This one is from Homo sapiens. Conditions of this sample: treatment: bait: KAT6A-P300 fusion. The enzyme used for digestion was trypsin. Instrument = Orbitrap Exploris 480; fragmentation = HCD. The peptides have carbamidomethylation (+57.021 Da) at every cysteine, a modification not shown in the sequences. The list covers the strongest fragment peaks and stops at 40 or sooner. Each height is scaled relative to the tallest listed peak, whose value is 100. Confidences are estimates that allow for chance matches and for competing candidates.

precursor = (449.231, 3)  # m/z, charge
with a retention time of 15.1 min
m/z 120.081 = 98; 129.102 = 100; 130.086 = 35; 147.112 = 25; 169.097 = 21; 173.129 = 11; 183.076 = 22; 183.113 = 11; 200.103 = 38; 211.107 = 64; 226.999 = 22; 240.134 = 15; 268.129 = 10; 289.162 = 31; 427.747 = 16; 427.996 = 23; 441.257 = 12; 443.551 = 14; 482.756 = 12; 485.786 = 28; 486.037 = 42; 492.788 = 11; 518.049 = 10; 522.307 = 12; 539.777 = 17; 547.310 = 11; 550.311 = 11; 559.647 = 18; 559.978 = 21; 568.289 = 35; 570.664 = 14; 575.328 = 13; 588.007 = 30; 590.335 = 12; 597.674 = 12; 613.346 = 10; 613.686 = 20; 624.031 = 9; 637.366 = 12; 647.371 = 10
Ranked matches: {"LN[Ammonia-loss]GNLRPHGDNR": 0.30, "something else": 0.70}
Measured neutral mass: 1344.671 Da
Annotation: 289.162 = y2, 482.756 = y8²⁺, 539.777 = y9²⁺, 568.289 = y10²⁺, 211.107 = b2, 268.129 = b3, 183.113 = a2, 240.134 = a3, 443.551 = parent-NH3³⁺, 441.257 = internal GNLR